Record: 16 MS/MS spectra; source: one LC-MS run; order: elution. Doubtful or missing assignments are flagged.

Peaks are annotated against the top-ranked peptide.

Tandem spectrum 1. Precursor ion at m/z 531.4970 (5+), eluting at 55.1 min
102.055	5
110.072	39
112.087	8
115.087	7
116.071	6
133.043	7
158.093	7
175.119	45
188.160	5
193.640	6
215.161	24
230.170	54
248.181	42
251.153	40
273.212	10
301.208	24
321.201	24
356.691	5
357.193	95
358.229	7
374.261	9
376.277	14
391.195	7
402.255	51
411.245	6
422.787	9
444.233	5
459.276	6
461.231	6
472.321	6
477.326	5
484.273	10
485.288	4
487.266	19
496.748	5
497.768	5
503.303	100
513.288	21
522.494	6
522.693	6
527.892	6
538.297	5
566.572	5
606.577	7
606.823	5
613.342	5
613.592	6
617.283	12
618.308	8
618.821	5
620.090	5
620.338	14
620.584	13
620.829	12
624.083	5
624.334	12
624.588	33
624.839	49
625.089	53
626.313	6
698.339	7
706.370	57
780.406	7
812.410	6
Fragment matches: 175.119 -> y1; 391.195 -> y3; 617.283 -> y5; 538.297 -> y7(2+); 618.308 -> y8(2+); 698.339 -> y9(2+); 422.787 -> b4(2+); 472.321 -> b5(2+); 158.093 -> y1-NH3; 527.892 -> precursor-NH3(5+); 102.055 -> immonium E; 112.087 -> immonium R-NH3; 133.043 -> immonium C(cam); 230.170 -> intact tag
Peptide: [+229.1629]-SLGK[+229.1629]VGTRC[+57.0215]C[+57.0215]TK[+229.1629]PESER at M+1 (probable)

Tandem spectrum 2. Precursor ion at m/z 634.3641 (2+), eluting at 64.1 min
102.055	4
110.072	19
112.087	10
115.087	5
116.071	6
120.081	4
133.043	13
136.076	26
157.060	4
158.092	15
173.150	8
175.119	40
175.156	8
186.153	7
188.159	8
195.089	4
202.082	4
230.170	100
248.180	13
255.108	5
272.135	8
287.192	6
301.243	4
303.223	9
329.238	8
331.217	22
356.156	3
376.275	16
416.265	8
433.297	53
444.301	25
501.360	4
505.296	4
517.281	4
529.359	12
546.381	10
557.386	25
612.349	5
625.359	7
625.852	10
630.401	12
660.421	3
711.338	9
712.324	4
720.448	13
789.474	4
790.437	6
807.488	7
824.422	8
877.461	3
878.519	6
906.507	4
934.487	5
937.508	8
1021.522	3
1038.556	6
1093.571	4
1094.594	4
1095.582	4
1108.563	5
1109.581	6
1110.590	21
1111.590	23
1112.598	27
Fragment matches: 175.119 -> y1; 711.338 -> y6; 824.422 -> y7; 937.508 -> y8; 331.217 -> b1; 444.301 -> b2; 557.386 -> b3; 720.448 -> b4; 878.519 -> b6; 158.092 -> y1-NH3; 272.135 -> y2-NH3; 303.223 -> a1; 625.359 -> precursor-H2O(2+); 625.852 -> precursor-NH3(2+); 112.087 -> immonium R-NH3; 136.076 -> immonium Y; 230.170 -> intact tag
Peptide: [+229.1629]-TIIYGTTNR (possible); [+229.1629]-TLIYSATNR (unlikely)

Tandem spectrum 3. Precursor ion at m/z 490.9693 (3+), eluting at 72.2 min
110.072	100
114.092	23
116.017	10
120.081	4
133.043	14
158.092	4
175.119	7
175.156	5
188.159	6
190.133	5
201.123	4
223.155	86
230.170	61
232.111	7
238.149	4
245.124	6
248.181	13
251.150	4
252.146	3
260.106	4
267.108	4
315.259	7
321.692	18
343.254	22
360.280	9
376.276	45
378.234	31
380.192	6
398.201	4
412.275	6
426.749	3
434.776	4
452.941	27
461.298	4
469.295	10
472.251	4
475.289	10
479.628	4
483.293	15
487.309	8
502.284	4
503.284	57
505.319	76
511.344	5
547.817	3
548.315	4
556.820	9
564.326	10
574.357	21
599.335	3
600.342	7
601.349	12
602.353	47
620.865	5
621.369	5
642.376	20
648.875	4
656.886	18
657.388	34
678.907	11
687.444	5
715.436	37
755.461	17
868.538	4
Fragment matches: 376.276 -> y1; 505.319 -> y2; 642.376 -> b4; 755.461 -> b5; 487.309 -> y2-H2O; 230.170 -> intact tag
Peptide: [+229.1629]-VDPTLPLEK[+229.1629] at M+1 (probable)

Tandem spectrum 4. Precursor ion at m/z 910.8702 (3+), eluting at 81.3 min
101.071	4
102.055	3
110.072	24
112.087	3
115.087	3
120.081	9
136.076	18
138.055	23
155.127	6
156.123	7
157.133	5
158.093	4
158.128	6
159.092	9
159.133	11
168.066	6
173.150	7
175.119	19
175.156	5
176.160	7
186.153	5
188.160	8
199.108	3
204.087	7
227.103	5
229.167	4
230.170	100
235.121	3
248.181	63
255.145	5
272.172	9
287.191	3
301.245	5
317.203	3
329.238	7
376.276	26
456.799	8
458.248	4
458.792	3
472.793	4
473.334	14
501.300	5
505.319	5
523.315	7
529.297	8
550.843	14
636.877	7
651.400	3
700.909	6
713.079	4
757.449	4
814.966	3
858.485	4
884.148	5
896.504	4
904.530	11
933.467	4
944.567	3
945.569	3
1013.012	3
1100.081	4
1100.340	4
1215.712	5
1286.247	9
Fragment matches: 175.119 -> y1; 272.172 -> y2; 458.248 -> y3; 550.843 -> y7(2+); 1215.712 -> y8; 287.191 -> b1; 944.567 -> b4; 472.793 -> b4(2+); 523.315 -> b5(2+); 636.877 -> b7(2+); 700.909 -> b8(2+); 757.449 -> b9(2+); 814.966 -> b10(2+); 858.485 -> b11(2+); 158.093 -> y1-NH3; 255.145 -> y2-NH3; 904.530 -> precursor-NH3(3+); 101.071 -> immonium Q; 110.072 -> immonium H; 112.087 -> immonium R-NH3; 136.076 -> immonium Y; 159.092 -> immonium W; 230.170 -> intact tag; 945.569 -> b4 13C
Peptide: [+229.1629]-GYK[+229.1629]HTLNQIDSVK[+229.1629]VWPR at M+2 (confident)

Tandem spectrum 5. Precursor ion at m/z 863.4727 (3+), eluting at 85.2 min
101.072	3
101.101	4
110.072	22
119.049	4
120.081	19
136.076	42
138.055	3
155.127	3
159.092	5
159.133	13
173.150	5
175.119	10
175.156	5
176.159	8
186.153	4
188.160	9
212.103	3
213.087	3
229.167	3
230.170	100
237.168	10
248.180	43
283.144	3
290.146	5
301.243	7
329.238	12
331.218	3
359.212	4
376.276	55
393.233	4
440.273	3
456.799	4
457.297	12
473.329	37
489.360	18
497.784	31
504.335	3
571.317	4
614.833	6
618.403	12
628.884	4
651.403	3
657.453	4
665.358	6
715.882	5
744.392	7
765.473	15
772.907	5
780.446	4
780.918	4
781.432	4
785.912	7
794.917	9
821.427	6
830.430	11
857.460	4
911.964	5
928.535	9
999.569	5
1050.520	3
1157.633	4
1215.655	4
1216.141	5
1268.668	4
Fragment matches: 376.276 -> y1; 489.360 -> y2; 618.403 -> y3; 765.473 -> y4; 928.535 -> y5; 999.569 -> y6; 1157.633 -> y8; 393.233 -> b1; 440.273 -> b3(2+); 497.784 -> b4(2+); 571.317 -> b5(2+); 614.833 -> b6(2+); 665.358 -> b7(2+); 715.882 -> b8(2+); 744.392 -> b9(2+); 794.917 -> b10(2+); 830.430 -> b11(2+); 911.964 -> b12(2+); 785.912 -> b10-H2O(2+); 821.427 -> b11-H2O(2+); 857.460 -> precursor-NH3(3+); 120.081 -> immonium F; 136.076 -> immonium Y; 230.170 -> intact tag
Peptide: [+229.1629]-YK[+229.1629]EDFSTTGTAYFEIK[+229.1629] at M+1 (confident)

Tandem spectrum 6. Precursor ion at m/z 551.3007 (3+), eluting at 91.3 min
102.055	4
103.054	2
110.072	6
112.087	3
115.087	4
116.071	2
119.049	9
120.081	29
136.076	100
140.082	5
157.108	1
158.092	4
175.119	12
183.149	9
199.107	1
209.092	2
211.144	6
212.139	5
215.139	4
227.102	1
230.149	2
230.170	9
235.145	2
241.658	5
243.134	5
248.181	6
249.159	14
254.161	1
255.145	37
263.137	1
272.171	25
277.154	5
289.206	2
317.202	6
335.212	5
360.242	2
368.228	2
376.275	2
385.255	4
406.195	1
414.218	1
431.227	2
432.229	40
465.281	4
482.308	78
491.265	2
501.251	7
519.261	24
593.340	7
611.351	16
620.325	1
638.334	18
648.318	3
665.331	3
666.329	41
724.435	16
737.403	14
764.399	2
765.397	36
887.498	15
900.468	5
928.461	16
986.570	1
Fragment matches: 175.119 -> y1; 272.171 -> y2; 385.255 -> y3; 482.308 -> y4; 241.658 -> y4(2+); 611.351 -> y5; 724.435 -> y6; 887.498 -> y7; 986.570 -> y8; 317.202 -> b1; 432.229 -> b2; 519.261 -> b3; 666.329 -> b4; 765.397 -> b5; 928.461 -> b6; 157.108 -> y1-H2O; 158.092 -> y1-NH3; 254.161 -> y2-H2O; 255.145 -> y2-NH3; 368.228 -> y3-NH3; 465.281 -> y4-NH3; 593.340 -> y5-H2O; 414.218 -> b2-H2O; 501.251 -> b3-H2O; 648.318 -> b4-H2O; 289.206 -> a1; 491.265 -> a3; 638.334 -> a4; 737.403 -> a5; 900.468 -> a6; 183.149 -> int(PL-CO); 199.107 -> int(EP-CO); 209.092 -> int(EP-H2O); 211.144 -> int(PL); 215.139 -> int(LE-CO); 227.102 -> int(EP); 235.145 -> int(VY-CO); 243.134 -> int(LE); 249.159 -> int(YL-CO); 263.137 -> int(VY); 277.154 -> int(YL); 406.195 -> int(YLE); 102.055 -> immonium E; 112.087 -> immonium R-NH3; 120.081 -> immonium F; 136.076 -> immonium Y; 230.170 -> intact tag
Peptide: [+229.1629]-SN[+0.9840]SFVYLEPLPR (confident)

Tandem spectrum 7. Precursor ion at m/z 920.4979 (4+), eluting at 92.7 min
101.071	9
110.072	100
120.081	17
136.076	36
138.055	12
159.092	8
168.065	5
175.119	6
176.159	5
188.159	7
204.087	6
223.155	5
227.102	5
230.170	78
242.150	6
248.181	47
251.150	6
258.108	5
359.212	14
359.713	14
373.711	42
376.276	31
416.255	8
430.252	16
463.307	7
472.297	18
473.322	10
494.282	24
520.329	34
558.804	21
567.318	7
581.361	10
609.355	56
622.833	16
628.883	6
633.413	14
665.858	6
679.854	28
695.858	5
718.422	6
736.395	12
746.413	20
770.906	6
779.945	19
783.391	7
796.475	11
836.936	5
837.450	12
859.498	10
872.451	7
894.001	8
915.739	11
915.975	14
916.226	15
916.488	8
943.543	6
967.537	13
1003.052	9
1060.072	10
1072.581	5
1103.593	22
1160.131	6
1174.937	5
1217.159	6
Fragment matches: 376.276 -> y1; 463.307 -> y2; 520.329 -> y3; 633.413 -> y4; 796.475 -> y5; 943.543 -> y6; 1072.581 -> y7; 779.945 -> y9(2+); 894.001 -> y11(2+); 967.537 -> y12(2+); 1003.052 -> y13(2+); 1060.072 -> y14(2+); 1103.593 -> y15(2+); 1160.131 -> y16(2+); 1217.159 -> y17(2+); 359.212 -> b1; 472.297 -> b2; 609.355 -> b3; 746.413 -> b4; 373.711 -> b4(2+); 859.498 -> b5; 430.252 -> b5(2+); 494.282 -> b6(2+); 558.804 -> b7(2+); 622.833 -> b8(2+); 679.854 -> b9(2+); 736.395 -> b10(2+); 836.936 -> b12(2+); 872.451 -> b13(2+); 223.155 -> y2-H2O(2+); 770.906 -> b11-H2O(2+); 581.361 -> a3; 718.422 -> a4; 915.739 -> precursor-NH3(4+); 242.150 -> int(LQ); 251.150 -> int(LH); 258.108 -> int(QE); 101.071 -> immonium Q; 110.072 -> immonium H; 120.081 -> immonium F; 136.076 -> immonium Y; 230.170 -> intact tag
Peptide: [+229.1629]-ELHHLQEQNLSNAFLDK[+229.1629]EEFYIGSK[+229.1629] at M+2 (confident)

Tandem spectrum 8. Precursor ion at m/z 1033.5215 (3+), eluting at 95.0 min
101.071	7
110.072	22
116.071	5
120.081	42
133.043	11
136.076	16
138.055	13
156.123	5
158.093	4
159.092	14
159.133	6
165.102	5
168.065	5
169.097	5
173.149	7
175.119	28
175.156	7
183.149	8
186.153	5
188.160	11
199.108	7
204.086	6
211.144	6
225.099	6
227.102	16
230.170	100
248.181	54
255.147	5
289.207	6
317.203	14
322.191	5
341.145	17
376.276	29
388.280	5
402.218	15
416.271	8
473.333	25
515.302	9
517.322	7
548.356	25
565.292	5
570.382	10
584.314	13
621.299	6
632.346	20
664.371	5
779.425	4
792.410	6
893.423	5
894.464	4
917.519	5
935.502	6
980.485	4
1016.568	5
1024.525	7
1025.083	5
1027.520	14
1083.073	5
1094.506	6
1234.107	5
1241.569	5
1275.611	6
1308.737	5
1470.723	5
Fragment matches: 175.119 -> y1; 322.191 -> y2; 548.356 -> y4; 1308.737 -> y9; 317.203 -> b1; 416.271 -> b2; 517.322 -> b3; 632.346 -> b4; 893.423 -> b6; 1094.506 -> b8; 1241.569 -> b9; 1275.611 -> b18(2+); 158.093 -> y1-NH3; 289.207 -> a1; 388.280 -> a2; 1027.520 -> precursor-NH3(3+); 101.071 -> immonium Q; 120.081 -> immonium F; 133.043 -> immonium C(cam); 230.170 -> intact tag
Peptide: [+229.1629]-SVTDC[+57.0215]TSNFC[+57.0215]LFQSNSK[+229.1629]DLLFR at M+1 (confident)

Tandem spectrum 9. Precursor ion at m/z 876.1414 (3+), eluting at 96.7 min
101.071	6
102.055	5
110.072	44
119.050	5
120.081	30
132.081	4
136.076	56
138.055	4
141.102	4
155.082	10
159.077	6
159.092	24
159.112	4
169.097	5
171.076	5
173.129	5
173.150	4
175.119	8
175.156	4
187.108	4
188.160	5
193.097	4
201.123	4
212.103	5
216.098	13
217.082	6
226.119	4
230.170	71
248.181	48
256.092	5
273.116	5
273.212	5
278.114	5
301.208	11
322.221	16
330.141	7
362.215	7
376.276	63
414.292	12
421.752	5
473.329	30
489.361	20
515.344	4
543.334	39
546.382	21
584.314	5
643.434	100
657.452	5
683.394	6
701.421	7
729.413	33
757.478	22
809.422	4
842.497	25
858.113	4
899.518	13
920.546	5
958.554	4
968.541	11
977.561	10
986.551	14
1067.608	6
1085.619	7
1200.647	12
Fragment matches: 376.276 -> y1; 489.361 -> y2; 546.382 -> y3; 643.434 -> y4; 322.221 -> y4(2+); 757.478 -> y5; 301.208 -> b1; 414.292 -> b2; 543.334 -> b3; 729.413 -> b4; 842.497 -> b5; 899.518 -> b6; 986.551 -> b7; 958.554 -> y7-NH3; 968.541 -> b7-H2O; 273.212 -> a1; 515.344 -> a3; 701.421 -> a4; 155.082 -> int(PG); 159.077 -> int(SA); 212.103 -> int(NP); 216.098 -> int(GSA); 102.055 -> immonium E; 120.081 -> immonium F; 159.092 -> immonium W; 230.170 -> intact tag
Peptide: [+229.1629]-ALEWLGSTWSFGSAFNPGLK[+229.1629] (likely)

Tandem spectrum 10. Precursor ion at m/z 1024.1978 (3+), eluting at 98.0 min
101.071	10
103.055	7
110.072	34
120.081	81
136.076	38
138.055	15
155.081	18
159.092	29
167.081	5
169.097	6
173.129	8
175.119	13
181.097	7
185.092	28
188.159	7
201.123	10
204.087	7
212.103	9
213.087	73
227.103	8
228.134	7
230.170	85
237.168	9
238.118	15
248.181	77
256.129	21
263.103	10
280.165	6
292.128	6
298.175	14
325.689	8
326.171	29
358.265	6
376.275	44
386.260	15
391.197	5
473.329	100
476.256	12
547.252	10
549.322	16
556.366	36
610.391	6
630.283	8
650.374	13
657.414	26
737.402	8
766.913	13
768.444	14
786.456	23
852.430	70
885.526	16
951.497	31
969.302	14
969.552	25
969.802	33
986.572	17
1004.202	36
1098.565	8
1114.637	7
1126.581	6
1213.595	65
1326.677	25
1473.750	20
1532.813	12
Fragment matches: 376.275 -> y1; 473.329 -> y2; 237.168 -> y2(2+); 386.260 -> b2; 549.322 -> b3; 650.374 -> b4; 737.402 -> b5; 852.430 -> b6; 951.497 -> b7; 1098.565 -> b8; 1213.595 -> b9; 1326.677 -> b10; 1473.750 -> b11; 556.366 -> y3-H2O; 657.414 -> y4-CH4SO; 786.456 -> y5-CH4SO; 885.526 -> y6-CH4SO; 986.572 -> y7-CH4SO; 1114.637 -> y8-CH4SO; 1532.813 -> y12-CH4SO; 358.265 -> a2; 155.081 -> int(PG); 173.129 -> int(TV-CO); 201.123 -> int(TV); 238.118 -> int(PGT-H2O); 256.129 -> int(PGT); 263.103 -> int(FD); 292.128 -> int(YQ); 547.252 -> int(PGTYQ); 101.071 -> immonium Q; 120.081 -> immonium F; 136.076 -> immonium Y; 230.170 -> intact tag
Peptide: [+229.1629]-GVYTSDVFDLFPGTYQTVEM[+15.9949]TPK[+229.1629] at M+1 (possible); [+229.1629]-GVYTSDVFDLFP[+15.9949]GTYQTVEMTPK[+229.1629] at M+1 (unlikely)
The site of the modification is ambiguous.

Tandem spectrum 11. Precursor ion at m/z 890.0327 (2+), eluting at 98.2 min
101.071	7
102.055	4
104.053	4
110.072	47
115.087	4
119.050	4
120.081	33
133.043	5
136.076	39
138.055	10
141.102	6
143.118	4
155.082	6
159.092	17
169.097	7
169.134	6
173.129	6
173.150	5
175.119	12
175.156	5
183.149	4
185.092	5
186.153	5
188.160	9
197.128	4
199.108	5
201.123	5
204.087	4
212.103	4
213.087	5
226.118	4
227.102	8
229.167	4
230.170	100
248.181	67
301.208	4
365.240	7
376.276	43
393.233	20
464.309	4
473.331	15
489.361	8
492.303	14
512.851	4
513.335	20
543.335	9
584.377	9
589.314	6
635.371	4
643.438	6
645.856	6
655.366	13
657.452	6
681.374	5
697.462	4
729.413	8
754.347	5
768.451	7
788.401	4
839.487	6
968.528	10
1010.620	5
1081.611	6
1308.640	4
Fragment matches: 376.276 -> y1; 513.335 -> y2; 584.377 -> y3; 697.462 -> y4; 1010.620 -> y7; 393.233 -> b1; 492.303 -> b2; 655.366 -> b3; 768.451 -> b4; 839.487 -> b5; 968.528 -> b6; 1081.611 -> b7; 635.371 -> y9-NH3(2+); 365.240 -> a1; 464.309 -> a2; 102.055 -> immonium E; 110.072 -> immonium H; 136.076 -> immonium Y; 230.170 -> intact tag
Peptide: [+229.1629]-YVYIAELLAHK[+229.1629] at M+1 (confident)

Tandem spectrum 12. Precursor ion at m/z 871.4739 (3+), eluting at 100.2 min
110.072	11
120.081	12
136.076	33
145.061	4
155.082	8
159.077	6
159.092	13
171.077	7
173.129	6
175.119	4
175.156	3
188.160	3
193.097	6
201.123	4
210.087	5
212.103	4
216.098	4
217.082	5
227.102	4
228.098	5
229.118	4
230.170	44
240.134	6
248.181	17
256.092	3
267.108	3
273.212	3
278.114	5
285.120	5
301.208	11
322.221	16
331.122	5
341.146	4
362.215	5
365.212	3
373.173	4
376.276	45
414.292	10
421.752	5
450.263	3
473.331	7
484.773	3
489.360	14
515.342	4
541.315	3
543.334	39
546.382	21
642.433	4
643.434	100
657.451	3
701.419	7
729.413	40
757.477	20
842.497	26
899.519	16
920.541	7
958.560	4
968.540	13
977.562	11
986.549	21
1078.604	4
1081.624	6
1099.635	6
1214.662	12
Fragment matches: 376.276 -> y1; 489.360 -> y2; 301.208 -> b1; 414.292 -> b2; 543.334 -> b3; 729.413 -> b4; 842.497 -> b5; 899.519 -> b6; 273.212 -> a1; 515.342 -> a3; 701.419 -> a4; 120.081 -> immonium F; 159.092 -> immonium W; 230.170 -> intact tag
Peptide: [+229.1629]-ALEWLGGIC[+57.0215]GGGSTSFNPSLK[+229.1629] at M+3 (probable)

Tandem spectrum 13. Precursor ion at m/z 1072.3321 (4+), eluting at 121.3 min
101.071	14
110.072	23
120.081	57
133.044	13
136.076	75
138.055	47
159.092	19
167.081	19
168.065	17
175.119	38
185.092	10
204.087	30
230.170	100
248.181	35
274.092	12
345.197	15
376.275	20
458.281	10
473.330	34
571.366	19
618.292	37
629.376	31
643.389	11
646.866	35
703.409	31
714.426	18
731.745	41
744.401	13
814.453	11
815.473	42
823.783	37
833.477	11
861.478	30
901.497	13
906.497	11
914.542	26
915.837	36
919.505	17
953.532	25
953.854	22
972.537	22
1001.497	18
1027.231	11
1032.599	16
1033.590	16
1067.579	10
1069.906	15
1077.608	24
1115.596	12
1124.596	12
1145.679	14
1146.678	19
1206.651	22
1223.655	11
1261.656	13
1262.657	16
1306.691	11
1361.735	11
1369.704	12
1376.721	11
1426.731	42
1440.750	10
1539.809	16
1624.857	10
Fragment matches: 175.119 -> y1; 643.389 -> y5; 714.426 -> y6; 815.473 -> y7; 914.542 -> y8; 1077.608 -> y9; 1206.651 -> y10; 1369.704 -> y11; 1426.731 -> y12; 1539.809 -> y13; 345.197 -> b1; 618.292 -> b4; 646.866 -> b8(2+); 703.409 -> b9(2+); 731.745 -> b14(3+); 823.783 -> b16(3+); 861.478 -> b17(3+); 915.837 -> b18(3+); 953.532 -> b19(3+); 972.537 -> b20(3+); 1069.906 -> b22(3+); 1067.579 -> precursor-NH3(4+); 167.081 -> int(PS-H2O); 185.092 -> int(PS); 101.071 -> immonium Q; 120.081 -> immonium F; 136.076 -> immonium Y; 230.170 -> intact tag
Peptide: [+229.1629]-DSADGFLK[+229.1629]IPSK[+229.1629]MDFELYLGYEYVTALQNLR at M+2 (confident)

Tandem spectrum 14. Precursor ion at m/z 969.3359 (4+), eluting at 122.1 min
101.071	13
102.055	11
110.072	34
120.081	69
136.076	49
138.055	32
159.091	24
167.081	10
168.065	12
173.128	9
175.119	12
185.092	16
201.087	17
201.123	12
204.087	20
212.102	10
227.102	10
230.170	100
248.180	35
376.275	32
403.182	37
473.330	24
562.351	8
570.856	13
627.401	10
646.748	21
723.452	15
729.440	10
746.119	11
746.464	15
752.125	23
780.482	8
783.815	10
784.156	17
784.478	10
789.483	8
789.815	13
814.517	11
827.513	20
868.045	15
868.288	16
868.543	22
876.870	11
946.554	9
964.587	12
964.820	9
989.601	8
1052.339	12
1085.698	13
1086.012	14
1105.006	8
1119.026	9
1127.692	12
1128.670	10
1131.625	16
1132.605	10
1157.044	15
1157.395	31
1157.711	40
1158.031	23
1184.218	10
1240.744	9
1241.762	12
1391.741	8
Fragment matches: 403.182 -> y4; 1131.625 -> y9; 570.856 -> b8(2+); 627.401 -> b9(2+); 646.748 -> b13(3+); 1127.692 -> b16(2+); 752.125 -> b16(3+); 1184.218 -> b17(2+); 789.815 -> b17(3+); 827.513 -> b18(3+); 1052.339 -> b22(3+); 1119.026 -> b24(3+); 1157.044 -> b25(3+); 201.087 -> y2-H2O; 562.351 -> b8-NH3(2+); 101.071 -> immonium Q; 102.055 -> immonium E; 120.081 -> immonium F; 230.170 -> intact tag
Peptide: [+229.1629]-VNRPFLIAIVLK[+229.1629]DTQSIIFLGK[+229.1629]VTNPSEA at M+3 (possible)

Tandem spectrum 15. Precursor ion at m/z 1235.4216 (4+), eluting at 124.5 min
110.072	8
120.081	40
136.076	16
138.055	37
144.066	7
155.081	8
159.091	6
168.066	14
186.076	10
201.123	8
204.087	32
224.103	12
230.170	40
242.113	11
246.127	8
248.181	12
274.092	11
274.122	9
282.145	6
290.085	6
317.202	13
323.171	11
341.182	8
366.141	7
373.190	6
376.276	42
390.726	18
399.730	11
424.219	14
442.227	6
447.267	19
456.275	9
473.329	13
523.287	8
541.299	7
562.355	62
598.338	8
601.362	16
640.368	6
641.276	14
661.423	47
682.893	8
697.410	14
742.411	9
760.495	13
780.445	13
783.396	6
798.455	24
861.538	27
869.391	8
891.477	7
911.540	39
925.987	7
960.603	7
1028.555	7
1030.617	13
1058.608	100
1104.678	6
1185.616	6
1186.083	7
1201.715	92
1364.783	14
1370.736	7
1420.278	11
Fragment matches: 376.276 -> y1; 562.355 -> y2; 661.423 -> y3; 760.495 -> y4; 861.538 -> y5; 960.603 -> y6; 1201.715 -> y9; 601.362 -> y9(2+); 1364.783 -> y10; 682.893 -> y10(2+); 317.202 -> b1; 598.338 -> b4; 697.410 -> b5; 798.455 -> b6; 911.540 -> b7; 1058.608 -> b8; 1370.736 -> b22(2+); 1420.278 -> b23(2+); 1030.617 -> y7-NH3; 780.445 -> b6-H2O; 155.081 -> int(PG); 201.123 -> int(VT); 224.103 -> int(PGS-H2O); 242.113 -> int(PGS); 246.127 -> int(C[+57.0215]L-CO); 274.122 -> int(C[+57.0215]L); 282.145 -> int(PPS); 341.182 -> int(PGSV); 373.190 -> int(LVC[+57.0215]); 442.227 -> int(PGSVT); 541.299 -> int(PGSVTV); 641.276 -> int(PPSTEE); 120.081 -> immonium F; 136.076 -> immonium Y; 159.091 -> immonium W; 230.170 -> intact tag
Peptide: [+229.1629]-SPPSVTLFPPSTEELN[+0.9840]GNK[+229.1629]ATLVC[+57.0215]LISDFYPGSVTVVWK[+229.1629] (possible); [+229.1629]-SPPSVTLFPPSTEELNGNK[+229.1629]ATLVC[+57.0215]LISDFYPGSVTVVWK[+229.1629] at M+1 (unlikely); [+229.1629]-SPPSVTLFPPSTEELNGN[+0.9840]K[+229.1629]ATLVC[+57.0215]LISDFYPGSVTVVWK[+229.1629] (unlikely)

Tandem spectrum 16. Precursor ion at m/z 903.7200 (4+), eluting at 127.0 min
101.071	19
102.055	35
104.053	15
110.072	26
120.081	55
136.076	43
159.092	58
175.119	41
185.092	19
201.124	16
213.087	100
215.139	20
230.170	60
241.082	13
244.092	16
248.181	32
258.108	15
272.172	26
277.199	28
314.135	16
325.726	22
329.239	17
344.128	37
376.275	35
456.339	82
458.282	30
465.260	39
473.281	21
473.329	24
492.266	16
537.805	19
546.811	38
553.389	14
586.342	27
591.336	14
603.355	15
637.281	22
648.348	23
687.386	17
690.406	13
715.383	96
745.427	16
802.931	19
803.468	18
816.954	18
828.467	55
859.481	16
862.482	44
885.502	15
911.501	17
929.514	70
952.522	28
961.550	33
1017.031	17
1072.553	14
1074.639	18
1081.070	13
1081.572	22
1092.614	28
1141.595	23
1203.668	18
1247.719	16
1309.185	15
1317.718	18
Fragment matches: 175.119 -> y1; 272.172 -> y2; 329.239 -> b1; 458.282 -> b2; 586.342 -> b3; 715.383 -> b4; 828.467 -> b5; 929.514 -> b6; 1141.595 -> b8; 492.266 -> y4-CH4SO; 591.336 -> y5-CH4SO; 690.406 -> y6-CH4SO; 1247.719 -> y11-CH4SO; 911.501 -> b6-H2O; 687.386 -> a4; 314.135 -> int(TPD); 344.128 -> int(PDM); 101.071 -> immonium Q; 102.055 -> immonium E; 104.053 -> immonium M; 110.072 -> immonium H; 159.092 -> immonium W; 230.170 -> intact tag
Peptide: [+229.1629]-VEQELTPDMLQEWLDELTETLLVVHM[+15.9949]PR at M+2 (possible); [+229.1629]-VEQELTPDM[+15.9949]LQEWLDELTETLLVVHMPR at M+2 (unlikely)
The site of the modification is ambiguous.

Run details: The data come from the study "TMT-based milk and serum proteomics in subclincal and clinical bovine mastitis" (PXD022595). Sample organism: Bos taurus. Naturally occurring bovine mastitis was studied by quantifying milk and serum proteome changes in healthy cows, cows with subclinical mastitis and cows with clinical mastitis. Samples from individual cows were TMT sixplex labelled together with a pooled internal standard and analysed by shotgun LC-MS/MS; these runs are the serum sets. The sample: material: serum. Enzymatic digestion was performed using trypsin. Analysis was carried out on Q Exactive.